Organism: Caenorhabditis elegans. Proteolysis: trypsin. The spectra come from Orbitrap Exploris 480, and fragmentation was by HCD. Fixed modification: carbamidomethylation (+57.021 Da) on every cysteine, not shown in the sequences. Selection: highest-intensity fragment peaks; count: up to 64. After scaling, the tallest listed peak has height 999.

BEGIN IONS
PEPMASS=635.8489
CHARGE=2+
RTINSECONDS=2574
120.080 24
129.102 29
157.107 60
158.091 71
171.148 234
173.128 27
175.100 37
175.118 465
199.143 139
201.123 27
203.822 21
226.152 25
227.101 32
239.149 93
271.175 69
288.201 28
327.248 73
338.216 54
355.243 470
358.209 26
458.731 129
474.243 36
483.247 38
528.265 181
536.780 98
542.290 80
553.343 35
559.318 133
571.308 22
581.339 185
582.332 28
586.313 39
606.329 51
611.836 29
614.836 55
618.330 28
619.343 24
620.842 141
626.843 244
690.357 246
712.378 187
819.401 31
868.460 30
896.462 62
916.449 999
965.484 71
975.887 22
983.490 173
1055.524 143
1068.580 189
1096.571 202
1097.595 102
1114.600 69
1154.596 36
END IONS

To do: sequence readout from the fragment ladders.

The neutral mass of the precursor (m/z 635.8489, 2+) is 1269.683 Da.

y ladder from the C-terminus, baseline water + proton = 19.018:
y1 175.118: +156.100 = R
y2 288.201: +113.083 = L/I
y? 559.318: +271.117 = a gap that fits D + R (order open)
y? 690.357: +131.039 = M
y? 819.401: +129.044 = E
y? 916.449: +97.048 = P
Remainder from the last y ion to MH+: 354.24 = residues not identified by this step

b ladder as read from the N-terminus, with a proton (1.007) as the base:
b2 199.143: +198.136 = possibly V + V
b3 355.243: +156.100 = R
b5 581.339: +226.096 = a gap that fits E + P (order open)
b6 712.378: +131.039 = M
b8 896.462: +184.084 = a gap that fits P + S (order open)
b9 983.490: +87.028 = S
b10 1096.571: +113.081 = L/I
Last b ion to MH+ minus water: 156.11 = R

These singly charged ions give only part of the sequence: (198.136 Da)RPEM(184.084 Da)SLR. Leu and Ile weigh the same, so both are written L.

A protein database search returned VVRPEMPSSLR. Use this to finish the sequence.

198.136: VV, 198.137 by calculation
184.084: PS, 184.085 by calculation
Whole peptide: calculated 1269.686 Da, measured 1269.683.

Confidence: confident
Interpreted peaks:
157.107	y1-H2O
158.091	y1-NH3
171.148	a2
173.128	int SL-CO
175.118	y1
199.143	b2
201.123	int SL
227.101	int PE
271.175	y2-NH3
288.201	y2
327.248	a3
338.216	b3-NH3
355.243	b3
358.209	y3-NH3
458.731	y8++
483.247	b9-H2O++
528.265	y9-NH3++
536.780	y9++
542.290	y5-NH3
553.343	a5
559.318	y5
581.339	b5
586.313	y10++
626.843	parent-H2O++
690.357	y6
712.378	b6
819.401	y7
896.462	b8
916.449	y8
965.484	b9-H2O
983.490	b9
1055.524	y9-NH3
1068.580	a10
1096.571	b10
1154.596	y10-NH3